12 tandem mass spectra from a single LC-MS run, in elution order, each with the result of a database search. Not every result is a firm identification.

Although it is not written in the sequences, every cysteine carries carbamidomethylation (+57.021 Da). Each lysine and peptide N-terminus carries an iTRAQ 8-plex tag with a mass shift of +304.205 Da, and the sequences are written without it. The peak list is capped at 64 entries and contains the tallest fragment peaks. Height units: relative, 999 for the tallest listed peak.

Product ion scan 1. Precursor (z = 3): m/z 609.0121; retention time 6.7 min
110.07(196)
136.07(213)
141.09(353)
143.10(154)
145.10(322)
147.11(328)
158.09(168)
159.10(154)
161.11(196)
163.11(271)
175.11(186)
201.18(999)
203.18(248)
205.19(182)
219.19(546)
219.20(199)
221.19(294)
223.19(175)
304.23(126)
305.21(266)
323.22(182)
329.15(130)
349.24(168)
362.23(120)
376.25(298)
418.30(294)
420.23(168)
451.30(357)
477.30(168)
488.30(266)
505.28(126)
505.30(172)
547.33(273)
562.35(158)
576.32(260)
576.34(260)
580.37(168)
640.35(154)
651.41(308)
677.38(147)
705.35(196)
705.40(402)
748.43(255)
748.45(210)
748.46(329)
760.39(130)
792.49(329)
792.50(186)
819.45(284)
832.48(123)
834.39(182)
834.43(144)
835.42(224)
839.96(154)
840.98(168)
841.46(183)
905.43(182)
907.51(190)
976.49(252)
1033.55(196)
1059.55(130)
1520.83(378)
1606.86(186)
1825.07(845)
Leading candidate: LEGTNVDQGKR
Estimated confidence: fairly high
Next best: none in contention
Mods: only the fixed ones
Residues whose order the peaks leave open: G3-T4, Q8-R11
Explained peaks:
* 705.40 = b4
* 418.30 = b1
* 819.45 = b5
* 547.33 = b2
* 305.21 = intact tag
* 1033.55 = b7
* 907.51 = y5
* 792.50 = y4
* 158.09 = y1-NH3

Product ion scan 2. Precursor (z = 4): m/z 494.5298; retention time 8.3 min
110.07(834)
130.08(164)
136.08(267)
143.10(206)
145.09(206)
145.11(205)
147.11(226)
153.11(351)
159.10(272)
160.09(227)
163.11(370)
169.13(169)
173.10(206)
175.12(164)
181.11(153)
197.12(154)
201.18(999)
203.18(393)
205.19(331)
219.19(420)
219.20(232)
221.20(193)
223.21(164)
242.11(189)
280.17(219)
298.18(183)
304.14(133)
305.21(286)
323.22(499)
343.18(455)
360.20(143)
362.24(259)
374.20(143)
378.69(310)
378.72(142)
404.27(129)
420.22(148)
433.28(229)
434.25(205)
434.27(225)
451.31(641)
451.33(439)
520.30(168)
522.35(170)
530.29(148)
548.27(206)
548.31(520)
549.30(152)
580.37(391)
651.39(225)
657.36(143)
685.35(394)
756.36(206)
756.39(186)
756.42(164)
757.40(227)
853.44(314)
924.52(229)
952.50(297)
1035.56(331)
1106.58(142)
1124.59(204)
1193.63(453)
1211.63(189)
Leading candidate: ENHAPVTASIAEK
Estimated confidence: high
Next best: none in contention
Mods: only the fixed ones
Residues whose order the peaks leave open: N2-H3, V6-A8, A11-E12
Explained peaks:
* 110.07 = immonium H
* 451.31 = y1
* 343.18 = b3^2+
* 1193.63 = b9-H2O
* 685.35 = b3
* 1035.56 = b7-H2O
* 853.44 = b5
* 378.69 = b4^2+
* 651.39 = y3
* 434.25 = b1
* 1124.59 = b8
* 1211.63 = b9
* 756.39 = b4
* 520.30 = a2
* 657.36 = a3
* 1106.58 = b8-H2O

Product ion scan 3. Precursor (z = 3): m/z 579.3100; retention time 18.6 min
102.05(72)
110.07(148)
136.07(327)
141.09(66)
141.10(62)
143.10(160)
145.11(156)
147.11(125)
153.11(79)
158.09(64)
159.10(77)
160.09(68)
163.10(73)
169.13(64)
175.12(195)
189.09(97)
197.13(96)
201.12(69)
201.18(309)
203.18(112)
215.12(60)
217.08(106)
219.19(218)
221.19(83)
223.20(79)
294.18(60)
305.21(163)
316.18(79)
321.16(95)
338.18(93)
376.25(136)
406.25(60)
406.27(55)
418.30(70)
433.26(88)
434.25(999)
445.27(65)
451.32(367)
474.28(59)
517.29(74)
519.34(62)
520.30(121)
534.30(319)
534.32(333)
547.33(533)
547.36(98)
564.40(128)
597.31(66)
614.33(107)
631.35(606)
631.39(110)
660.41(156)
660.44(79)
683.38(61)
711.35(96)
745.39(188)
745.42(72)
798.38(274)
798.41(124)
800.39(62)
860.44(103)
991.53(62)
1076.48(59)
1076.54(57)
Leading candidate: ELLSEDNPPVYR
Estimated confidence: high
Next best: none in contention
Mods: only the fixed ones
Residues whose order the peaks leave open: S4-E5, P9-V10
Explained peaks:
* 434.25 = b1
* 631.35 = y5
* 547.33 = b2
* 136.07 = immonium Y
* 534.30 = y4
* 175.12 = y1
* 745.39 = y6
* 305.21 = intact tag
* 660.41 = b3
* 614.33 = y5-NH3
* 217.08 = internal SE
* 860.44 = y7
* 189.09 = internal SE-CO
* 197.13 = internal PV
* 321.16 = y2-NH3
* 338.18 = y2
* 316.18 = y5^2+
* 517.29 = y4-NH3
* 102.05 = immonium E
* 201.12 = internal LS
* 169.13 = internal PV-CO
* 158.09 = y1-NH3
* 519.34 = a2
* 991.53 = b6
* 1076.48 = y9
* 406.27 = a1

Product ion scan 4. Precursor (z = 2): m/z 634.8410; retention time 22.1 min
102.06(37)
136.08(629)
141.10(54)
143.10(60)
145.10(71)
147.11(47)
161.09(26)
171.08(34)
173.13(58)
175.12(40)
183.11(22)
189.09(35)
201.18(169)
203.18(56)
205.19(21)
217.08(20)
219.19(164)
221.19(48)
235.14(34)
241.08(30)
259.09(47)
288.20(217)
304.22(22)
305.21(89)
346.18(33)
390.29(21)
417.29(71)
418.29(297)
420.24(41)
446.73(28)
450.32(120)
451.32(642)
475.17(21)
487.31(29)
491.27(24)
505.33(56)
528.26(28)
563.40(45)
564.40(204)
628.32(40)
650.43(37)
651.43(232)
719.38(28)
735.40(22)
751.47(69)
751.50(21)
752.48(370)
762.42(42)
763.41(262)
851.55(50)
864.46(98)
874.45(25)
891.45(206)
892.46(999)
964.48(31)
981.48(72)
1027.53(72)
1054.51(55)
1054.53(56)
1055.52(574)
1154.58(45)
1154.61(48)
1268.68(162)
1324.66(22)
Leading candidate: DAIDFDIR
Estimated confidence: fairly high
Next best: none in contention
Mods: only the fixed ones
From protein: Uncharacterized protein (Ahy_B07g088881, A0A444YFP3)
Taxon: Arachis hypogaea
Residues whose order the peaks leave open: I3-D4, F5-D6
Explained peaks:
* 288.20 = y2
* 1268.68 = precursor
* 981.48 = b6
* 420.24 = b1
* 175.12 = y1
* 719.38 = b4
* 491.27 = b2

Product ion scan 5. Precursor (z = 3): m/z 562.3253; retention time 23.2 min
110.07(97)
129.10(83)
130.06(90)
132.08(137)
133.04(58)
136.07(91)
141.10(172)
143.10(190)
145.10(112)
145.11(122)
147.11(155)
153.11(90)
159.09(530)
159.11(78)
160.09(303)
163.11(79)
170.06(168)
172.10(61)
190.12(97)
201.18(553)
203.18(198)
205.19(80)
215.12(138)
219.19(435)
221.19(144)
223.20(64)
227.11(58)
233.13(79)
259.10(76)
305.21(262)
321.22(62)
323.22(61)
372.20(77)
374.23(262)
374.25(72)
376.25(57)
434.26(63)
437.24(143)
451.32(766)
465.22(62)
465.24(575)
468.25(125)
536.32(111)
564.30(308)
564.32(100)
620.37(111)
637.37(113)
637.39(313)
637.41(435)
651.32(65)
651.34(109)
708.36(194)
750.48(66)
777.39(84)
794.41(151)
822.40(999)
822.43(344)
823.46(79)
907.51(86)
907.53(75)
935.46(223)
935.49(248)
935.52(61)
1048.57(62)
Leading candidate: CVSGNLLWK
Estimated confidence: high
Next best: none in contention
Mods: only the fixed ones
Residues whose order the peaks leave open: none
Explained peaks:
* 822.40 = b5
* 451.32 = y1
* 465.24 = b1
* 159.09 = immonium W
* 637.41 = y2
* 305.21 = intact tag
* 935.49 = b6
* 708.36 = b4
* 794.41 = a5
* 437.24 = a1
* 536.32 = a2
* 620.37 = y2-NH3
* 651.34 = b3
* 564.32 = b2
* 750.48 = y3
* 1048.57 = b7
* 133.04 = immonium C(cam)

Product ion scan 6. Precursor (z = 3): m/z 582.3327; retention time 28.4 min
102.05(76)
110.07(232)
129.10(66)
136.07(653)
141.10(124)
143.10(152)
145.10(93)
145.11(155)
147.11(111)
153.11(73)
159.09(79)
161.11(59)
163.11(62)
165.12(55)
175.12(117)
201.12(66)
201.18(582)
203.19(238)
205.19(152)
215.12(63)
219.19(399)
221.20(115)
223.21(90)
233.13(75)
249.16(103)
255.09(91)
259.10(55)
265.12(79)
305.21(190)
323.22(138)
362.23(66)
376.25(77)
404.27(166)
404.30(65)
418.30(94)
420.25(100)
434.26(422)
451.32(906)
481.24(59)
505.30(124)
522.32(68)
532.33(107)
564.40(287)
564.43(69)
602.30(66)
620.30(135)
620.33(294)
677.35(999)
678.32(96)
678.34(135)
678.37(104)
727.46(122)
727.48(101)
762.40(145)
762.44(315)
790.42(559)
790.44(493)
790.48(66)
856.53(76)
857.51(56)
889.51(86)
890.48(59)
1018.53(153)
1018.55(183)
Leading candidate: EADGIVEYLK
Estimated confidence: high
Next best: none in contention
Mods: only the fixed ones
From protein: Protein disulfide-isomerase (Ahy_A07g033739, A0A445C9Y8)
Taxon: Arachis hypogaea
Residues whose order the peaks leave open: none
Explained peaks:
* 677.35 = b4
* 451.32 = y1
* 136.07 = immonium Y
* 790.42 = b5
* 434.26 = b1
* 620.33 = b3
* 564.40 = y2
* 1018.53 = b7
* 505.30 = b2
* 727.46 = y3
* 420.25 = y4-NH3^2+
* 889.51 = b6
* 102.05 = immonium E
* 602.30 = b3-H2O

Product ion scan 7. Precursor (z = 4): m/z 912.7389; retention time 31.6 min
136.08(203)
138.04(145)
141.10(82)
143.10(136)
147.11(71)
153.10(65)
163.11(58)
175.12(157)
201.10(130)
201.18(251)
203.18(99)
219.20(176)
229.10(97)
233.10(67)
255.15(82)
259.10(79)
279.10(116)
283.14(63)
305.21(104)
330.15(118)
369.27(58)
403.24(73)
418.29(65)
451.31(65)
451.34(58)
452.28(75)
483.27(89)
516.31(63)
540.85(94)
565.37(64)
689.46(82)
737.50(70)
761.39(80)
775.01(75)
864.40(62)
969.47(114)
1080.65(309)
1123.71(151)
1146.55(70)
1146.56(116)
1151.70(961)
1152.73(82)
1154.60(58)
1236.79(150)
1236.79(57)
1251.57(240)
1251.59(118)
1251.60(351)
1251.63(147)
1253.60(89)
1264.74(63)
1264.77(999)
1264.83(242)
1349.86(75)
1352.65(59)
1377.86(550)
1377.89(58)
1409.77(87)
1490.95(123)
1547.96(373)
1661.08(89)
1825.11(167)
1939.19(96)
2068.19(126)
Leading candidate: KTNQALIIGIYDELM(ox)TPGQCNM(ox)IVER
Estimated confidence: medium
Next best: KTNQALIIGIYDELM(ox)TP(ox)GQCNMIVER (very low)
Explained peaks under the best match:
* 1264.77 = b6
* 1151.70 = b5
* 1377.86 = b7
* 1547.96 = b9
* 1080.65 = b4
* 136.08 = immonium Y
* 175.12 = y1
* 1236.79 = a6
* 2068.19 = b13
* 1490.95 = b8
* 305.21 = intact tag
* 540.85 = b4^2+
* 1661.08 = b10
* 1349.86 = a7
* 403.24 = y3
* 737.50 = b1
* 283.14 = internal PGQ
* 516.31 = y4

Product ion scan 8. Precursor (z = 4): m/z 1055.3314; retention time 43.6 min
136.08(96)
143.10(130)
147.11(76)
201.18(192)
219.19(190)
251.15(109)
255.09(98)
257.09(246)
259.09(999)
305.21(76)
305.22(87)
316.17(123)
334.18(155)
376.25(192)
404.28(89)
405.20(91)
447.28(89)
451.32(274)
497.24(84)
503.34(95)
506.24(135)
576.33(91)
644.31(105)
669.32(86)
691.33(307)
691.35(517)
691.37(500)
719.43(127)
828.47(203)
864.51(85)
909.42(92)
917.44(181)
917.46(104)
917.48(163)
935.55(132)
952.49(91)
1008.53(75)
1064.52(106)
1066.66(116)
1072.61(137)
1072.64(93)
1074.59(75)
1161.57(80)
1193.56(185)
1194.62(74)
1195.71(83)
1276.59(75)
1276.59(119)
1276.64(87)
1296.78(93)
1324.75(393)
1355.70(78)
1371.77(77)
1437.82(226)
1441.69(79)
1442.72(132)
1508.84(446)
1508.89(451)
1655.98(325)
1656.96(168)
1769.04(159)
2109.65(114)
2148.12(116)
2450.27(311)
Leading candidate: KLTDEEIAFISQSATNYTNLAQVHAAENVK
Estimated confidence: fairly high
Next best: none in contention
Mods: only the fixed ones
From protein: Gamma carbonic anhydrase 1 (Ahy_B06g086132, A0A444YWV3)
Taxon: Arachis hypogaea
Residues whose order the peaks leave open: K1-D4, S11-S13, A14-V23, A26-V29
Explained peaks:
* 1508.89 = b8
* 1324.75 = b6
* 1655.98 = b9
* 2450.27 = y20
* 451.32 = y1
* 1437.82 = b7
* 828.47 = b9^2+
* 1769.04 = b10
* 1072.61 = y7
* 935.55 = y6
* 719.43 = b7^2+
* 2148.12 = y17
* 1066.66 = b4
* 2109.65 = precursor^2+
* 136.08 = immonium Y
* 864.51 = y5
* 1195.71 = b5
* 1355.70 = y22^2+
* 1008.53 = y25^3+
* 1074.59 = y17^2+

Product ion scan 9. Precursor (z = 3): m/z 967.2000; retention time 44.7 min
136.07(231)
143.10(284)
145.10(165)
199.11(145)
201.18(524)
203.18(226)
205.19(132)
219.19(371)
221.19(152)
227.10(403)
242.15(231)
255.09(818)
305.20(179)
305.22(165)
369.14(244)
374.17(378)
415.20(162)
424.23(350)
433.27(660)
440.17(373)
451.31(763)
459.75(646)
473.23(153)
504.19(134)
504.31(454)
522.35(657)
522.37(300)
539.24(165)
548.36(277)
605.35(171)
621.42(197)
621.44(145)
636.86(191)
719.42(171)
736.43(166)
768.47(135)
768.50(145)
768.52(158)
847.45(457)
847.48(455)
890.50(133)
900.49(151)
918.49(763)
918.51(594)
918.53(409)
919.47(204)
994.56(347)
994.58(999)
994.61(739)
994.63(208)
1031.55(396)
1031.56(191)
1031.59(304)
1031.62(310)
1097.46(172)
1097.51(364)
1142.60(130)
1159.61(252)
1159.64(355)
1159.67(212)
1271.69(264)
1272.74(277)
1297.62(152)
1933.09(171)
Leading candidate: QATNQALQLLQDNYPEFVAK
Estimated confidence: high
Next best: none in contention
Mods: only the fixed ones
Residues whose order the peaks leave open: N4-Q5, L10-D12, N13-Y14, P15-E16
Explained peaks:
* 994.58 = y6
* 451.31 = y1
* 918.49 = b6
* 433.27 = b1
* 522.35 = y2
* 847.45 = b5
* 504.31 = b2
* 374.17 = internal PEF
* 1159.64 = b8
* 1031.59 = b7
* 1272.74 = b9
* 1271.69 = y8
* 136.07 = immonium Y
* 621.42 = y3
* 605.35 = b3
* 900.49 = b6-H2O
* 768.50 = y4
* 890.50 = a6
* 1142.60 = b8-NH3

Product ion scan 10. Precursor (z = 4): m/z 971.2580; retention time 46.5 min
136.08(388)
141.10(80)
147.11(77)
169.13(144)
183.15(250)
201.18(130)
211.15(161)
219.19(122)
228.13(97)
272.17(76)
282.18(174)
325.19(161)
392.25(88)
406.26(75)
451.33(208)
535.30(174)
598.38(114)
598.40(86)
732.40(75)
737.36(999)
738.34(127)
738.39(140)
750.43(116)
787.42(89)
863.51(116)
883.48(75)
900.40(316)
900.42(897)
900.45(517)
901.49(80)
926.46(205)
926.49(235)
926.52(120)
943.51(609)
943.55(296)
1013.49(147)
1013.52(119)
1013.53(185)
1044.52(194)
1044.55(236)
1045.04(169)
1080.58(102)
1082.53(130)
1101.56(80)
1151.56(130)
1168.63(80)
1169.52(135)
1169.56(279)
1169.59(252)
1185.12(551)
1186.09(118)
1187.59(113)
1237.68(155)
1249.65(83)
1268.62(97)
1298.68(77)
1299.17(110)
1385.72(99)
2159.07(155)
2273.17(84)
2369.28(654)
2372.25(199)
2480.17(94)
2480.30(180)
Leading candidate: TESDYLSSVVQPLAPVQGGEFSTLEPPSFSRPR
Estimated confidence: fairly high
Next best: none in contention
Mods: only the fixed ones
Residues whose order the peaks leave open: S3-D4, P12-L13, P15-E25, P26-R31, P32-R33
Explained peaks:
* 737.36 = b4
* 900.42 = b5
* 943.51 = y8
* 1185.12 = y22^2+
* 136.08 = immonium Y
* 1169.56 = b8-H2O
* 183.15 = internal PL-CO
* 926.49 = y8-NH3
* 1044.52 = y19^2+
* 2480.30 = y23-NH3
* 282.18 = internal PLA
* 535.30 = b2
* 211.15 = internal PL
* 325.19 = internal VQP
* 2159.07 = y20
* 1082.53 = b7-H2O
* 1013.52 = b6
* 1187.59 = b8
* 1385.72 = b10
* 228.13 = internal VQ
* 1268.62 = b9-H2O
* 1168.63 = y10-NH3
* 1298.68 = y24^2+
* 272.17 = y2
* 406.26 = b1

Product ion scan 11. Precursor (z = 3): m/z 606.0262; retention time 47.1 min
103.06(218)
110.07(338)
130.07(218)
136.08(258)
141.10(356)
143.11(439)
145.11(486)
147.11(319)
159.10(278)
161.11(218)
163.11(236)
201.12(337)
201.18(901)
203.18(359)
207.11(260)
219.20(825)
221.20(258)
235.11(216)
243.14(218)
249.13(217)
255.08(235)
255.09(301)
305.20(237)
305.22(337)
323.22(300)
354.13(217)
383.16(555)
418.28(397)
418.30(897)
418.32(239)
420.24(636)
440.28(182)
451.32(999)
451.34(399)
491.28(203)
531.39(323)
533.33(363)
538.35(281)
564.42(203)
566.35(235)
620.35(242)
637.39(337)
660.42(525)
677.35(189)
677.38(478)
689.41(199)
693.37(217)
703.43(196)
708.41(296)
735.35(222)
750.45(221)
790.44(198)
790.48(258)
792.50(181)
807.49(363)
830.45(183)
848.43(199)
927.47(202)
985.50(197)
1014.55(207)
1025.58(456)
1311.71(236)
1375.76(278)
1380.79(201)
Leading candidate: DLSGLFSLDLK
Estimated confidence: high
Next best: none in contention
Mods: only the fixed ones
From protein: Hexosyltransferase (Ahy_A08g039737, A0A445BXE3)
Taxon: Arachis hypogaea
Residues whose order the peaks leave open: L8-L10
Explained peaks:
* 451.32 = y1
* 420.24 = b1
* 677.38 = b4
* 533.33 = b2
* 790.48 = b5
* 620.35 = b3
* 440.28 = y5^2+
* 792.50 = y4

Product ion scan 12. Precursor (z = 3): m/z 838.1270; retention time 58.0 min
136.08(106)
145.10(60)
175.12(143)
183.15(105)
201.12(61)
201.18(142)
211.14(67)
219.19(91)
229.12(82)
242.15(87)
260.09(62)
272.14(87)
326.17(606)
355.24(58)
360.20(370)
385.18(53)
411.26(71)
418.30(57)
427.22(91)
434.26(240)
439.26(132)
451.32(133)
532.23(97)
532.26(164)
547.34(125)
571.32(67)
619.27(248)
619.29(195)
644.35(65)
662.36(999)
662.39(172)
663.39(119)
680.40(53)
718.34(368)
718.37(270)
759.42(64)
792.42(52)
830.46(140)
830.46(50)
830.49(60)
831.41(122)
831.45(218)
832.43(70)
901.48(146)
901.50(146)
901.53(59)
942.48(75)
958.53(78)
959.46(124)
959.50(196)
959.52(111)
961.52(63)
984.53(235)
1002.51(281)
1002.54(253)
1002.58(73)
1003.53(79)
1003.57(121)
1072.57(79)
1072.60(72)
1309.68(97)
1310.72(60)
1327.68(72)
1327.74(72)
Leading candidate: ELDPAATPLDLLQIVSGDANR
Estimated confidence: high
Next best: none in contention
Mods: only the fixed ones
Residues whose order the peaks leave open: P8-D10, S16-D18, A19-N20
Explained peaks:
* 662.36 = b3
* 326.17 = internal LDP
* 360.20 = y3
* 718.34 = y7
* 1002.54 = b7
* 619.27 = y6
* 434.26 = b1
* 984.53 = b7-H2O
* 831.45 = y8
* 959.50 = y9
* 901.48 = b6
* 175.12 = y1
* 830.46 = b5
* 439.26 = internal PLDL
* 547.34 = b2
* 183.15 = internal PL-CO
* 1309.68 = b10-H2O
* 272.14 = y2-NH3
* 229.12 = internal LD
* 1072.57 = y10
* 1327.68 = b10
* 832.43 = precursor-NH3^3+
* 211.14 = internal PL
* 644.35 = b3-H2O
* 759.42 = b4
* 260.09 = internal SGD
* 201.12 = internal LD-CO
* 355.24 = internal LLQ
* 680.40 = internal PLDLLQ

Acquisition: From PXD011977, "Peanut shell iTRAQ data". This sample is of Arachis hypogaea origin. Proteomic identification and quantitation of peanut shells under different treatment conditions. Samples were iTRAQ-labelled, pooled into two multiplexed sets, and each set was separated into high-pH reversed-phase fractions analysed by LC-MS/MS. Recorded for this sample: run type: fraction series; material: shell; extract: high-pH reversed-phase peptide fraction; itraq channels: mixed treatment conditions. Cleaved with trypsin. Recorded on TripleTOF 5600.